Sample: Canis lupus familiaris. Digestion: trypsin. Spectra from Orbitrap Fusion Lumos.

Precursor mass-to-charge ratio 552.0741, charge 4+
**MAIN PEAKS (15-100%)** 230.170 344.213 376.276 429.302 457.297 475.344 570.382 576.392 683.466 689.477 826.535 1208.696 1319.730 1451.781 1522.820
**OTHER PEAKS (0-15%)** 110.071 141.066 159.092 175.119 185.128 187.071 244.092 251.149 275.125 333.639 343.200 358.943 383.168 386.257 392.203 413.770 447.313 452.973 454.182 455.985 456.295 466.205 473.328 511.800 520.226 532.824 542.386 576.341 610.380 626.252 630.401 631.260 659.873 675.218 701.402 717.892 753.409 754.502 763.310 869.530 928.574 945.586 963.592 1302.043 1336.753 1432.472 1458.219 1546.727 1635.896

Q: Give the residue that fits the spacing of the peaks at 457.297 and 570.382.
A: That is a gap of 113.085, so it matches leucine or isoleucine (L/I) (residue mass 113.084).

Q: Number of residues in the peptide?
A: Residues: 16.

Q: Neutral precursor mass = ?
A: 2204.267 Da. Working: subtract the proton mass 1.00728 from the m/z, then multiply by 4.

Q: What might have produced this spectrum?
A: (+229.16)-NLLLADQGSTHHITVK(+229.16)
Confidence in the match: 0.99

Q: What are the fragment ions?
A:
m/z 570.382: b3
m/z 457.297: b2
m/z 576.392: y3
m/z 376.276: y1
m/z 683.466: b4
m/z 689.477: y4
m/z 826.535: y5
m/z 344.213: b1
m/z 1319.730: y10-NH3
m/z 1522.820: y12
m/z 1451.781: y11
m/z 230.170: intact tag
m/z 475.344: y2
m/z 1208.696: y9
m/z 429.302: a2
m/z 110.071: immonium H
m/z 963.592: y6
m/z 542.386: a3
m/z 869.530: b6
m/z 659.873: y10-H2O^2
m/z 754.502: b5
m/z 413.770: y5^2
m/z 576.341: y8^2
m/z 1336.753: y10
m/z 187.071: int(AD)
m/z 532.824: y7^2
m/z 1635.896: y13
m/z 251.149: int(HI)
m/z 244.092: int(DQ)
m/z 945.586: y6-H2O
m/z 275.125: int(HH)
m/z 383.168: int(GSTH)
m/z 185.128: int(LA)

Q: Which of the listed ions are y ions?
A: y1, y2, y3, y4, y5, y6, y7, y8, y9, y10, y11, y12 and y13.

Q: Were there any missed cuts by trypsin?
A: The peptide contains none.